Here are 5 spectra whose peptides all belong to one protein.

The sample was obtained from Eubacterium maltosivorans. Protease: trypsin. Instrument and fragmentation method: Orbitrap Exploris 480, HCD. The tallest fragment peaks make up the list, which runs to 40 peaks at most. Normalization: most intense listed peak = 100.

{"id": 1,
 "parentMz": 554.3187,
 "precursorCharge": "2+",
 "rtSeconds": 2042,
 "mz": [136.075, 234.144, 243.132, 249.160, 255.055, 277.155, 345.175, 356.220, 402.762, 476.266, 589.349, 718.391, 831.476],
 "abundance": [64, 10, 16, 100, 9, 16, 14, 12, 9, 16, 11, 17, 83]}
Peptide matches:
1. YILELLESK (confidence 99%)
Assigned peaks: 136.075: Imm-Y | 234.144: y2 | 243.132: LE internal | 249.160: a2 | 277.155: b2 | 345.175: y3-H2O | 476.266: y4 | 589.349: y5 | 718.391: y6 | 831.476: y7

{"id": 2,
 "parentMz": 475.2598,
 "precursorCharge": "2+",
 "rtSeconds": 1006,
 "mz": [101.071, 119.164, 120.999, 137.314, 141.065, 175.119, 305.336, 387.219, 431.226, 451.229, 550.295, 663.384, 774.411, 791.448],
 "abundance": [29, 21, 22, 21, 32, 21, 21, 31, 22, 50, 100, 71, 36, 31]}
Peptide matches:
1. GTQIVFER (confidence 99%)
Assigned peaks: 101.071: Imm-Q | 141.065: b2-H2O | 175.119: y1 | 387.219: y6-H2O 2+ | 451.229: y3 | 550.295: y4 | 663.384: y5 | 774.411: y6-NH3 | 791.448: y6

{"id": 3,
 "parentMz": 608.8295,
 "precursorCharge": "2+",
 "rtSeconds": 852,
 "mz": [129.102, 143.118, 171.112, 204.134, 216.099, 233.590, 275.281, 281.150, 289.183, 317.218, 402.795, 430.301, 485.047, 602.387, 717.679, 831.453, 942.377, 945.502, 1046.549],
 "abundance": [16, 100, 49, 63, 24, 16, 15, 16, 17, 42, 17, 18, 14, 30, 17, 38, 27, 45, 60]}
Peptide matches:
1. AVTNNDTALLGK (confidence 99%)
Assigned peaks: 129.102: y1-H2O | 143.118: a2 | 171.112: b2 | 204.134: y2 | 216.099: TN internal | 317.218: y3 | 430.301: y4 | 602.387: y6 | 831.453: y8 | 945.502: y9 | 1046.549: y10

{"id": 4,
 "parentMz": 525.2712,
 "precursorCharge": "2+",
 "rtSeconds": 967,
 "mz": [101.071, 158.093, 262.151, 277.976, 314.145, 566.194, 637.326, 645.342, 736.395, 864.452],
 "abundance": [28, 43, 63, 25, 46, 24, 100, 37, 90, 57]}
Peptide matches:
1. NAQVIFDSR (confidence 99%)
Assigned peaks: 101.071: Imm-Q | 158.093: a2 | 262.151: y2 | 314.145: b3 | 637.326: y5 | 736.395: y6 | 864.452: y7

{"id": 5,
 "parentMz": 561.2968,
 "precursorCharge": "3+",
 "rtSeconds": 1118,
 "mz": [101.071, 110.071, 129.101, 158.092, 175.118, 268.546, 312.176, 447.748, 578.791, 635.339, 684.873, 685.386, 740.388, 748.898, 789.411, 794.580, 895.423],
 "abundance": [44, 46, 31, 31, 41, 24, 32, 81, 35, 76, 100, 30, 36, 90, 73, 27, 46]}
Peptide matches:
1. NAQVIFDSRLPEHR (confidence 99%)
Assigned peaks: 101.071: Imm-Q | 110.071: Imm-H | 158.092: a2 | 175.118: y1 | 312.176: y2 | 447.748: y7 2+ | 578.791: y9 2+ | 635.339: y10 2+ | 684.873: y11 2+ | 740.388: y12-NH3 2+ | 748.898: y12 2+

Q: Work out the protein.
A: HTH gntR-type domain-containing protein (CPZ25_016770, A0A4V1GMD5).

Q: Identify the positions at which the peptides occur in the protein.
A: NAQVIFDSR (81-89), NAQVIFDSRLPEHR (81-94), GTQIVFER (330-337), YILELLESK (379-387), AVTNNDTALLGK (453-464).

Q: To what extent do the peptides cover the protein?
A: Out of 497 residues, 43; that is 9%.